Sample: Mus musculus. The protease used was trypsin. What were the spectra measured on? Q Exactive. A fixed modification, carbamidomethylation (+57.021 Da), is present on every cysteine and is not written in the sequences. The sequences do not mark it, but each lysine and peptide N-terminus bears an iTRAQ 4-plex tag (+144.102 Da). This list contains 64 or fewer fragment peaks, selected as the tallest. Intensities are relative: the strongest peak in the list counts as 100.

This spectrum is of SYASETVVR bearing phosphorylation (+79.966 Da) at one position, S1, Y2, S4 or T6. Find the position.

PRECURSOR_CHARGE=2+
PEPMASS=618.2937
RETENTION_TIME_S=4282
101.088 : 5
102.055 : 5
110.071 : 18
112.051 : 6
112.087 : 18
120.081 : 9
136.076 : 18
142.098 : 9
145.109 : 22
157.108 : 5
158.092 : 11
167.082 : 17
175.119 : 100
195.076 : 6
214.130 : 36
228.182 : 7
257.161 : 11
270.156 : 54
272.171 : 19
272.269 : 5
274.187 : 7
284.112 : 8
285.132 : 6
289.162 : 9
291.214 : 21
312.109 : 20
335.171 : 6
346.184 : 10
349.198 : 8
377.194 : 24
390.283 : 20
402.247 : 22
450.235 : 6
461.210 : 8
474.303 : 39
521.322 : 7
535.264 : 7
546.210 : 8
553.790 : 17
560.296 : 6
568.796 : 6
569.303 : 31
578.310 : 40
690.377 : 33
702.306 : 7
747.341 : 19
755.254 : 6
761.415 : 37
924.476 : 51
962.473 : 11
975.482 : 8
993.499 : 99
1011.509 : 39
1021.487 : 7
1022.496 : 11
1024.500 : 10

Site: S1. Peptide: S(ph)YASETVVR. The ion evidence from b1 at 312.109 and y8 at 924.476 matches a modified S1 and not a modification on Y2. The ions y6 at 690.377, y7 at 761.415 and y8 at 924.476 fit S1 and not S4. Fits S1, not T6: y4 at 474.303, y7 at 761.415 and y8 at 924.476.

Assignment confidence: firm
Labelled peaks: 102.055 immonium E; 112.087 immonium R-NH3; 136.076 immonium Y; 145.109 cleaved tag; 157.108 y1-H2O; 158.092 y1-NH3; 175.119 y1; 257.161 y2-NH3; 274.187 y2; 284.112 a1; 312.109 b1; 377.194 b2-H3PO4; 474.303 y4; 535.264 b4-H3PO4; 546.210 b3; 569.303 precursor-H3PO4^2; 690.377 y6; 761.415 y7; 924.476 y8